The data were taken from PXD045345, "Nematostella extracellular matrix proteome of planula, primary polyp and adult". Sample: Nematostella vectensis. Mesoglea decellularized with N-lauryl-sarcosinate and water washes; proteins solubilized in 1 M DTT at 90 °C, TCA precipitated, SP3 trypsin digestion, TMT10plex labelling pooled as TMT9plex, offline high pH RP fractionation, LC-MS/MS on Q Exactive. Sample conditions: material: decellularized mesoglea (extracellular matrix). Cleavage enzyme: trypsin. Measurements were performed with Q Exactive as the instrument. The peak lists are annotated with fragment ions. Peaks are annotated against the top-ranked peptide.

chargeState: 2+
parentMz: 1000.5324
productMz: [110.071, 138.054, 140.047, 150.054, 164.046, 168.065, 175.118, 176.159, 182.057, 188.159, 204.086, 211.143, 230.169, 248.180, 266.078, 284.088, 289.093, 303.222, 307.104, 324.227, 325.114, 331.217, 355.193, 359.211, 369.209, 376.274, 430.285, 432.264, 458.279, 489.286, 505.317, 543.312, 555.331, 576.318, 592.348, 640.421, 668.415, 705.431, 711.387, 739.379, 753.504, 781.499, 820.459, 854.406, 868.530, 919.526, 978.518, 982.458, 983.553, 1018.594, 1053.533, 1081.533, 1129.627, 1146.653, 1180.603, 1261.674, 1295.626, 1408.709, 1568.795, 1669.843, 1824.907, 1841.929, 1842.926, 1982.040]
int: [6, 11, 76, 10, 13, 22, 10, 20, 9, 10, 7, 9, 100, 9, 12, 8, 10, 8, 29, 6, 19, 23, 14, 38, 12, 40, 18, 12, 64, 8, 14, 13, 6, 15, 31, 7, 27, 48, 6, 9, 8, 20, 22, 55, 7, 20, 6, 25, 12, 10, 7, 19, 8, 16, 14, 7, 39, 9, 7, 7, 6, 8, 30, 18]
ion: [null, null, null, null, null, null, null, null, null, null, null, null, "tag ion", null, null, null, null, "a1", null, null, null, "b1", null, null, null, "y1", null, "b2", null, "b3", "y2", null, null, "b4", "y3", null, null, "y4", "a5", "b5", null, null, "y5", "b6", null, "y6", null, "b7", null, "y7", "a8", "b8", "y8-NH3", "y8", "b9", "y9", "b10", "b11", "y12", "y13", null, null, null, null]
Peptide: (+229.16)-TTGSYDQVVDISEK(+229.16)
Reliability: 0.99
Modifications: a TMT 6/10/11-plex tag on the N-terminus and a TMT 6/10/11-plex tag on K14
Chemical formula: C81[13C]8H144N18[15N]2O31
Calculated monoisotopic mass: 1999.0515 Da
Error: -0.6 ppm
Backbone bonds with an ion: 13 of 13
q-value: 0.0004
Source protein: Septin (NEMVEDRAFT_v1g239234, A7RLX3)
Protein positions: 320-333
Taxon: Nematostella vectensis
Precursor neutral mass: 1999.050 Da